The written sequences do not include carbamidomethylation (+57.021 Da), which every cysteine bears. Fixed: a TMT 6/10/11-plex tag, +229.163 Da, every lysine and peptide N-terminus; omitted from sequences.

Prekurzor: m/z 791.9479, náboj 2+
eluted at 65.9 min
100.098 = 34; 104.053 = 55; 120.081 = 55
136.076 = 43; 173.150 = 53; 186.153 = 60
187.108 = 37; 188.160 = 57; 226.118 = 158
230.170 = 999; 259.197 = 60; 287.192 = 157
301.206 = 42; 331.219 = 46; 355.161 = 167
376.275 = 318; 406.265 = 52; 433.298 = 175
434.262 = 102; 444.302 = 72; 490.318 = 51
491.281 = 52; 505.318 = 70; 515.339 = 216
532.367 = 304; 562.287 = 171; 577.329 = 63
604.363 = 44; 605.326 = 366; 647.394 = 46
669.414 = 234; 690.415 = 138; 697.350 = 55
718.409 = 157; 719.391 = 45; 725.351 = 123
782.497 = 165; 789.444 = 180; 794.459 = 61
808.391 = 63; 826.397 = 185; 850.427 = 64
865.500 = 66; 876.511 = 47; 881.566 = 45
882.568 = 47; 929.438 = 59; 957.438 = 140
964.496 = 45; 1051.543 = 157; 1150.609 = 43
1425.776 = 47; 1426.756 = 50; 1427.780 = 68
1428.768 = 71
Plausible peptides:
  GFGNIAFDVGK: high
Modifications: only the fixed ones; Elemental formula: C68[13C]8H117N15[15N]2O19; Calculated monoisotopic mass: 1581.8921 Da; Mass error: -6.8 ppm; Explained intensity: 58%; Bond coverage: 10 of 10; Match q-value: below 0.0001; Protein: Fibrinogen beta chain (fgb, Q6NYE1); Observed mass: 1581.881 Da; Order taken from the database: none
Matched peaks:
ion	m/z
imm. F	120.081
tag ion	230.170
a1+	259.197
b1+	287.192
y1+	376.275
a2+	406.265
y2+	433.298
b2+	434.262
b3+	491.281
y3-NH3+	515.339
y3+	532.367
a4+	577.329
b4+	605.326
y4+	647.394
a5+	690.415
b5+	718.409
b6+	789.444
y5+	794.459
y6+	865.500
b8+	1051.543
b9+	1150.609

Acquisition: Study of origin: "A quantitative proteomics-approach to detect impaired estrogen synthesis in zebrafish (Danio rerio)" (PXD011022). The biological material was derived from Danio rerio. Sample conditions: material: testis; time: 21 days exposure. The digestion used trypsin. Data were collected on Q Exactive.